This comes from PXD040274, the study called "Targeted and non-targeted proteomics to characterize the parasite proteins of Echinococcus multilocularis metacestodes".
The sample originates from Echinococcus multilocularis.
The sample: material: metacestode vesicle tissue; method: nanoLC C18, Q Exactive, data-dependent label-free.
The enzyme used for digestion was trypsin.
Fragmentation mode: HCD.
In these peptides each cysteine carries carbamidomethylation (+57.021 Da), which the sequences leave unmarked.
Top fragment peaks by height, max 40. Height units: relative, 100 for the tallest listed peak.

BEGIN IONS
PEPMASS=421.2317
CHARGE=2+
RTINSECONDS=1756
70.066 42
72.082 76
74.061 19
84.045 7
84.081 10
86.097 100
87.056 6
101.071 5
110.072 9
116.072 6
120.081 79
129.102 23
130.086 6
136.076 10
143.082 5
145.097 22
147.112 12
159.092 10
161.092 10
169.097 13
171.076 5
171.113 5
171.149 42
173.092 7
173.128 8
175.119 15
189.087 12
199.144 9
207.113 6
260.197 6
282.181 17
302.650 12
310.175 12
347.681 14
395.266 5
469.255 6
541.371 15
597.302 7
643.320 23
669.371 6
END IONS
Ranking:
1. VVSFSFR	75%
Precursor neutral mass: 840.449 Da
Matched peaks: imm. F 120.081; imm. V 72.082; a(2) 171.149; y(5) 643.320; y(1) 175.119; b(2) 199.144